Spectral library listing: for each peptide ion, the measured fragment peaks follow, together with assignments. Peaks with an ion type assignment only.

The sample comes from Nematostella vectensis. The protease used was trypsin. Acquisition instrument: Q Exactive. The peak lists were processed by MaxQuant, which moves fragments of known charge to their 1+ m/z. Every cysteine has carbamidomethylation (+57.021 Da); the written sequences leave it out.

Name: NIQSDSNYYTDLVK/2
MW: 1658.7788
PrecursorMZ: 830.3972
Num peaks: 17
129.103 16 y1-H2O
130.086 13 y1-NH3
136.076 13 Imm-Y
147.113 28 y1
200.139 100 a2
228.134 31 b2
356.194 14 b3
359.266 10 y3
474.293 10 y4
575.339 14 y5
707.831 13 y12-H2O++
738.398 18 y6
901.475 10 y7
1102.542 17 y9
1304.602 50 y11
1415.635 23 y12-NH3
1432.663 19 y12
Estimated confidence: 0.99

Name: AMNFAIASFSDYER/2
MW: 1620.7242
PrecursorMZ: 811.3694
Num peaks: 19
120.081 9 Imm-F
136.076 10 Imm-Y
175.090 14 a2
175.119 13 y1
203.085 12 b2
234.123 11 int. NF-CO
262.119 17 int. NF
317.127 21 b3
333.156 16 int. NFA
464.196 10 b4
467.225 17 y3
535.235 10 b5
669.284 11 y5
816.349 16 y6
903.381 45 y7
974.421 100 y8
1087.503 60 y9
1158.543 45 y10
1305.610 16 y11
Estimated confidence: 0.99

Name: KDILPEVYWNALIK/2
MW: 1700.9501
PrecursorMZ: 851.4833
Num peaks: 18
129.102 33 y1-H2O
136.076 22 Imm-Y
147.113 13 y1
159.091 7 Imm-W
226.118 11 b2-H2O
227.102 7 b2-NH3
229.118 9 int. DI
244.129 22 b2
339.202 14 b3-H2O
357.214 27 b3
442.303 16 a4
470.298 37 b4
744.438 6 y6
907.502 9 y7
1232.667 100 y10
1329.682 12 b11
1345.748 11 y11
1701.960 47 prec
Estimated confidence: 0.99